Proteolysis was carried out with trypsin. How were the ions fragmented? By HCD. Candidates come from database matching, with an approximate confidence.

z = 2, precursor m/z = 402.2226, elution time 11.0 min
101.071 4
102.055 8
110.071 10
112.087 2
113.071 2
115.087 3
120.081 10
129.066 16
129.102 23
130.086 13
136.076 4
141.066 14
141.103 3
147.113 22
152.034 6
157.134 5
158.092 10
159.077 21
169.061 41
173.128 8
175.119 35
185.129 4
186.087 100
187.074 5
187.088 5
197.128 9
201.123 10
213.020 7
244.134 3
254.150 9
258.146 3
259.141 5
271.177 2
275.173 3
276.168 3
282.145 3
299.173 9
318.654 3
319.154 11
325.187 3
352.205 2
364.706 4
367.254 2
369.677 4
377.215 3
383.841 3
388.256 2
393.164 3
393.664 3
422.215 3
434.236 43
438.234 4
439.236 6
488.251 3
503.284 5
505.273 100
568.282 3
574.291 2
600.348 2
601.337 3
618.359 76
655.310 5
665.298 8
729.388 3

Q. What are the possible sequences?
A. GQIAGTTR - high, 99%

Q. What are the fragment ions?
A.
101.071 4 imm Q
102.055 8 unassigned
110.071 10 unassigned
112.087 2 imm R-NH3
113.071 2 unassigned
115.087 3 unassigned
120.081 10 unassigned
129.066 16 internal-AG
129.102 23 unassigned
130.086 13 unassigned
136.076 4 unassigned
141.066 14 internal-GT-H2O
141.103 3 unassigned
147.113 22 unassigned
152.034 6 unassigned
157.134 5 internal-IA-CO
158.092 10 a2+
159.077 21 internal-GT
169.061 41 b2-NH3+
173.128 8 unassigned
175.119 35 y1+
185.129 4 internal-IA
186.087 100 b2+
187.074 5 unassigned
187.088 5 unassigned
197.128 9 unassigned
201.123 10 unassigned
213.020 7 unassigned
244.134 3 y5-H2O++
254.150 9 unassigned
258.146 3 unassigned
259.141 5 y2-NH3+
271.177 2 a3+
275.173 3 unassigned
276.168 3 y2+
282.145 3 b3-NH3+
299.173 9 b3+
318.654 3 unassigned
319.154 11 unassigned
325.187 3 unassigned
352.205 2 unassigned
364.706 4 y7-H2O++
367.254 2 unassigned
369.677 4 unassigned
377.215 3 y3+
383.841 3 unassigned
388.256 2 unassigned
393.164 3 unassigned
393.664 3 unassigned
422.215 3 unassigned
434.236 43 y4+
438.234 4 unassigned
439.236 6 unassigned
488.251 3 y5-NH3+
503.284 5 unassigned
505.273 100 y5+
568.282 3 unassigned
574.291 2 unassigned
600.348 2 y6-H2O+
601.337 3 y6-NH3+
618.359 76 y6+
655.310 5 unassigned
665.298 8 unassigned
729.388 3 y7-NH3+

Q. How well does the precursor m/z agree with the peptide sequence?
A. A theoretical m/z of 402.2221 puts the error at +1.2 ppm.

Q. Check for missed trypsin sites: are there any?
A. None present.

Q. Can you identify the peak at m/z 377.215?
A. m/z 377.215 is due to y3+, that is, the last 3 residues (TTR), charge 1+.